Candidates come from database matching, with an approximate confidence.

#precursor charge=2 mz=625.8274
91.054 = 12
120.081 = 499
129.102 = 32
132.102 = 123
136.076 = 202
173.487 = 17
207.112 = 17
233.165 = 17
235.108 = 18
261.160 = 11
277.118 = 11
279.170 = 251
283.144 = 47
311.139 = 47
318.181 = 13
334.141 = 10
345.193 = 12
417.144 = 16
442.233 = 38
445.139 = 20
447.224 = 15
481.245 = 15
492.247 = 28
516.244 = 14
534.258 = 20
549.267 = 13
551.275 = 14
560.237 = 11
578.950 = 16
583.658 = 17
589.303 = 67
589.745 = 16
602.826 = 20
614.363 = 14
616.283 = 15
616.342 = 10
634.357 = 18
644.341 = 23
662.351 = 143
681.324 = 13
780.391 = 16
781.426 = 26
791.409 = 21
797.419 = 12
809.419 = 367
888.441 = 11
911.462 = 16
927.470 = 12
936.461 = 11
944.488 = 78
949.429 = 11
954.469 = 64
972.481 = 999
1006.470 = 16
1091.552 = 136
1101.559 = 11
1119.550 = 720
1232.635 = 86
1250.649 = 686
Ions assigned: {"120.081": "immonium F", "132.102": "y1", "136.076": "immonium Y", "207.112": "int. SF-CO", "235.108": "int. SF", "261.160": "y2-H2O", "277.118": "int. FE", "279.170": "y2", "283.144": "int. FY-CO", "311.139": "int. FY", "318.181": "int. GLF", "334.141": "int. FEG", "345.193": "b3-H2O", "442.233": "y3", "447.224": "int. FEGL", "481.245": "int. GLFY", "492.247": "b4", "549.267": "b5", "551.275": "b9-H2O²⁺", "589.303": "y4", "634.357": "a6", "644.341": "b6-H2O", "662.351": "b6", "781.426": "a7", "791.409": "b7-H2O", "809.419": "b7", "944.488": "a8", "954.469": "b8-H2O", "972.481": "b8", "1091.552": "a9", "1119.550": "b9", "1250.649": "p"}
First choice: KSFEGLFYFL (confident, 99%)
PTMs: none
Monoisotopic mass: 1249.6383 Da
Share of listed intensity explained: 91%
Cleavages seen: 6 of 9
Protein's organism: Homo sapiens
Precursor neutral mass: 1249.640 Da

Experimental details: Sample source (organism): Homo sapiens. Experimental condition: run type: fraction series; strain: SK-N-MC expressing HLA-A*02:01; material: cells; health: Ewing sarcoma; treatment: untreated; extract: HLA class I peptides (bb7.2 immunoprecipitation); fraction: 10. Digestion enzyme: none used. Instrument: Orbitrap Fusion.